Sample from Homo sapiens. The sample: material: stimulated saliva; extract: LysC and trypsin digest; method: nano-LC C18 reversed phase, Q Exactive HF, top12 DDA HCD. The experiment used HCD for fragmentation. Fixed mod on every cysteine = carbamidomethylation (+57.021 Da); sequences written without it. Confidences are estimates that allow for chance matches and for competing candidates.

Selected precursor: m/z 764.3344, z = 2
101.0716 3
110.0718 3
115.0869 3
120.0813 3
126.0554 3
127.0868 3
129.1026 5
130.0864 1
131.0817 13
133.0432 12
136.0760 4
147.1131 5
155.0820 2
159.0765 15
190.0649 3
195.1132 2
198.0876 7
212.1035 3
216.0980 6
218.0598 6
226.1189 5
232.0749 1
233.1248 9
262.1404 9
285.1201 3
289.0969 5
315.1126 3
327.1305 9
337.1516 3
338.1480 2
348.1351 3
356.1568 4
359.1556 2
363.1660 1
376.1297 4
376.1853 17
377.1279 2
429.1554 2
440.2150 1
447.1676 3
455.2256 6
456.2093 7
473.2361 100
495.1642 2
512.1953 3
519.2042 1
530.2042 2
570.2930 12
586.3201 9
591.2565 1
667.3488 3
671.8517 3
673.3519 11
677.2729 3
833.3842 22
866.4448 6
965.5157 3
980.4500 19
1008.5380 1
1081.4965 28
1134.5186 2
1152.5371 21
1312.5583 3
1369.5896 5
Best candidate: SAGCATFCSLPNDK, near certain
Elemental formula: C62H98N18O23S2
Calculated monoisotopic mass: 1526.6494 Da
Mass error: +3.2 ppm
Matched intensity: 80%
Bonds covered: 12 of 13
Source protein: WAP four-disulfide core domain protein 2 (WFDC2, Q14508)
Position in protein: 63-76
Observed mass: 1526.654 Da
Marked peaks:
ion	m/z
imm F	120.0813
y1-H2O	129.1026
y1-NH3	130.0864
a2	131.0817
imm C(cam)	133.0432
y1	147.1131
b2	159.0765
internal-GC-CO	190.0649
b3-H2O	198.0876
internal-PN	212.1035
b3	216.0980
internal-GC	218.0598
internal-CA	232.0749
y2	262.1404
internal-AGC	289.0969
internal-PND	327.1305
a4	348.1351
y3-NH3	359.1556
b4	376.1297
y3	376.1853
b5-H2O	429.1554
internal-LPND	440.2150
b5	447.1676
y4-H2O	455.2256
y4-NH3	456.2093
y4	473.2361
b6-H2O	530.2042
y5	586.3201
y6	673.3519
b7-H2O	677.2729
y7	833.3842
y8	980.4500
y9	1081.4965
y10-H2O	1134.5186
y10	1152.5371
y11	1312.5583
y12	1369.5896